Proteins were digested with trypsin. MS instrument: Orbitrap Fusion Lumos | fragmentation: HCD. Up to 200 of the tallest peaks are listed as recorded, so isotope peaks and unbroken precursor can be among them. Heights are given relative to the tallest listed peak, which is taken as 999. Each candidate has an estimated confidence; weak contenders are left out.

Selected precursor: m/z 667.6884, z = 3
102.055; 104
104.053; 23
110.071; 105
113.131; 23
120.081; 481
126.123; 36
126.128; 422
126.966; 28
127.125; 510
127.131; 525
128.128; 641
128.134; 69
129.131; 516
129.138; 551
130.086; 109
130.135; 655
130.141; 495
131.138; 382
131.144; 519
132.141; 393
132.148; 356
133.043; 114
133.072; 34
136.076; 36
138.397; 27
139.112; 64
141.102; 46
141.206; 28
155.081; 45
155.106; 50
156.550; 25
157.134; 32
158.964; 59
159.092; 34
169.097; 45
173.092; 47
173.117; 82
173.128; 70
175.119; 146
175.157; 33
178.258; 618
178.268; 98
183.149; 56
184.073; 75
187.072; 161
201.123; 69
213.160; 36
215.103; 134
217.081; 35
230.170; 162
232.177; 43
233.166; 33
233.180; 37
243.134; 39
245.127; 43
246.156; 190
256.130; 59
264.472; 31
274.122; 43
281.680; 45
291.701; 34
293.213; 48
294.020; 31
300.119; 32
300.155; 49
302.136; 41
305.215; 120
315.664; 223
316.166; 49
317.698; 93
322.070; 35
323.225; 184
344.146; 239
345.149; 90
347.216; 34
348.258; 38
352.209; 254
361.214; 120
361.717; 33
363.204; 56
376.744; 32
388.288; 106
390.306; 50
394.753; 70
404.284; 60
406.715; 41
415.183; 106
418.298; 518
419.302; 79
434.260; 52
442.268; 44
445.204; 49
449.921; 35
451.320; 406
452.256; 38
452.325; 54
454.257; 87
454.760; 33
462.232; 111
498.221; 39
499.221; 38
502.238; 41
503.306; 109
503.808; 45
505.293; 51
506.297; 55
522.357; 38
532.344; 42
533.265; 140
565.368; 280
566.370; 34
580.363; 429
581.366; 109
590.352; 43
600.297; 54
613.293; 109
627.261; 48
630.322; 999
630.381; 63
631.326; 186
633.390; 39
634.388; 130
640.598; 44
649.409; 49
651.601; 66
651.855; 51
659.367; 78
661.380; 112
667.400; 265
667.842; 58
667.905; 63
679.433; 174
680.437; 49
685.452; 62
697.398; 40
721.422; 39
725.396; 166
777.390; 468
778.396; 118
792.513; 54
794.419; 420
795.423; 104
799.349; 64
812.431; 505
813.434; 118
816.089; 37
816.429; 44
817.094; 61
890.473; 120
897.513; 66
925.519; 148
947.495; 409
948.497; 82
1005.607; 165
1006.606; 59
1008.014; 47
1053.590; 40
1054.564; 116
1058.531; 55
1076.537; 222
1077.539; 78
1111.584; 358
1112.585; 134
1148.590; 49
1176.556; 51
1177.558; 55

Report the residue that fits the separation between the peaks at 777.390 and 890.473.
That is a gap of 113.083, so it matches leucine or isoleucine (L/I) (residue mass 113.084).

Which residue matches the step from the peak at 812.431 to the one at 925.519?
The peaks are 113.088 apart, matching leucine or isoleucine (L/I) with residue mass 113.084.

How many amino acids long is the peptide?
The peptide has 15 residues.

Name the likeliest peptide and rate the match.
- (tmtpro)-LFC(cam)SLEGLFPASEAR (prob. 0.99)

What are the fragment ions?
102.055: imm(E); 120.081: imm(F); 126.123: reporter ion; 126.128: reporter ion; 127.125: reporter ion; 127.131: reporter ion; 128.128: reporter ion; 128.134: reporter ion; 129.131: reporter ion; 129.138: reporter ion; 130.135: reporter ion; 130.141: reporter ion; 131.138: reporter ion; 131.144: reporter ion; 132.141: reporter ion; 132.148: reporter ion; 133.043: imm(C(cam)); 141.102: int PA-CO; 169.097: int PA; 173.128: int SL-CO; 175.119: y1; 187.072: int EG; 201.123: int SL; 217.081: int SE; 243.134: int LE; 245.127: int FP; 246.156: y2; 256.130: int PAS; 300.155: int LEG; 305.215: whole tag; 315.664: y6++; 316.166: int FPA; 390.306: a1; 418.298: b1; 419.302: b1 13C; 445.204: y4-NH3; 462.232: y4; 533.265: y5; 565.368: b2; 566.370: b2 13C; 613.293: y6-NH3; 630.322: y6; 631.326: y6 13C; 697.398: a3; 725.396: b3; 777.390: y7; 778.396: y7 13C; 794.419: b4-H2O; 795.423: b4-H2O 13C; 812.431: b4; 813.434: b4 13C; 890.473: y8; 925.519: b5; 947.495: y9; 948.497: y9 13C; 1054.564: b6; 1058.531: y10-H2O; 1076.537: y10; 1077.539: y10 13C; 1111.584: b7; 1112.585: b7 13C

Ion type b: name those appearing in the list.
b1, b2, b3, b4, b5, b6 and b7.

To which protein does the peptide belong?
Intercellular adhesion molecule 1 (Icam1, P13597), residues 237 to 251.

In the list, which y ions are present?
y1, y2, y4, y5, y6, y7, y8, y9 and y10.

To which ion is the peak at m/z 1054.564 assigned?
The ion b6 gives the peak at m/z 1054.564; it corresponds to the first 6 residues (LFCSLE), charge 1+.